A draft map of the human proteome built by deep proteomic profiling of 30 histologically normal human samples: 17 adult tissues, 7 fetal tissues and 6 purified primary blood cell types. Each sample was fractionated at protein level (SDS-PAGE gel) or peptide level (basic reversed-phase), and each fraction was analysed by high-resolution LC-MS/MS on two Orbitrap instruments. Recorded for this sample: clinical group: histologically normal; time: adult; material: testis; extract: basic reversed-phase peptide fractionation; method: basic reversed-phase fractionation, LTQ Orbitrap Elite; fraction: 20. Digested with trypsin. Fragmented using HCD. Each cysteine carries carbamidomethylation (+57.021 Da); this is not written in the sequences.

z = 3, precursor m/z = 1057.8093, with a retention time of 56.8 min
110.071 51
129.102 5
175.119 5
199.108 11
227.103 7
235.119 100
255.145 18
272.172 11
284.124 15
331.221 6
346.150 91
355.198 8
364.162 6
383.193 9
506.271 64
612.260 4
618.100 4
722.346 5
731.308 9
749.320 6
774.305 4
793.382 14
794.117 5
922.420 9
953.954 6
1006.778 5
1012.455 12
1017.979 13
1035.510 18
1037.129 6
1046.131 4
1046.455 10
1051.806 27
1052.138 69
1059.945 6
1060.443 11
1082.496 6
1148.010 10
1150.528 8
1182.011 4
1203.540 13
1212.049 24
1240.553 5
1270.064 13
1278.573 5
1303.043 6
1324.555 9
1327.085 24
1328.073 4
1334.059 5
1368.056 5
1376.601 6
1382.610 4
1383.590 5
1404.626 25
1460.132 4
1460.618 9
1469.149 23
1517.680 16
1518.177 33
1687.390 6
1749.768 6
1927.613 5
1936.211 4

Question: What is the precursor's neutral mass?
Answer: 3170.406 Da, found by subtracting 1.00728 from the m/z and multiplying the difference by 3.

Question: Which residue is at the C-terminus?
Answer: Arginine, i.e. R.

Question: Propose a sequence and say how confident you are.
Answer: HPEGVNDQMEERPICTQDLEATDSFPR (confidence 0.99)

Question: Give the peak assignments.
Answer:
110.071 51 immonium H
129.102 5 unassigned
175.119 5 y1
199.108 11 int(PE-CO)
227.103 7 int(PE)
235.119 100 b2
255.145 18 y2-NH3
272.172 11 y2
284.124 15 int(PEG)
331.221 6 unassigned
346.150 91 b3-H2O
355.198 8 unassigned
364.162 6 b3
383.193 9 int(PEGV)
506.271 64 y4
612.260 4 int(PEGVND)
618.100 4 unassigned
722.346 5 y6
731.308 9 b7-H2O
749.320 6 b7
774.305 4 unassigned
793.382 14 y7
794.117 5 unassigned
922.420 9 y8
953.954 6 unassigned
1006.778 5 unassigned
1012.455 12 unassigned
1017.979 13 y17²⁺
1035.510 18 y9
1037.129 6 unassigned
1046.131 4 unassigned
1046.455 10 unassigned
1051.806 27 p-H2O³⁺
1052.138 69 p-NH3³⁺
1059.945 6 b18-H2O²⁺
1060.443 11 b18-NH3²⁺
1082.496 6 y18²⁺
1148.010 10 y19²⁺
1150.528 8 y10
1182.011 4 unassigned
1203.540 13 y20-NH3²⁺
1212.049 24 y20²⁺
1240.553 5 unassigned
1270.064 13 unassigned
1278.573 5 unassigned
1303.043 6 unassigned
1324.555 9 b23-H2O²⁺
1327.085 24 unassigned
1328.073 4 unassigned
1334.059 5 unassigned
1368.056 5 unassigned
1376.601 6 unassigned
1382.610 4 unassigned
1383.590 5 unassigned
1404.626 25 y24²⁺
1460.132 4 y25-H2O²⁺
1460.618 9 unassigned
1469.149 23 y25²⁺
1517.680 16 y26²⁺
1518.177 33 y26²⁺ isotope
1687.390 6 unassigned
1749.768 6 unassigned
1927.613 5 unassigned
1936.211 4 unassigned

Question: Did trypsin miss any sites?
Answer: It has none.

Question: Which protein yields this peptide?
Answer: Melanoma-associated antigen B10 (MAGEB10, Q96LZ2), residues 82 to 108.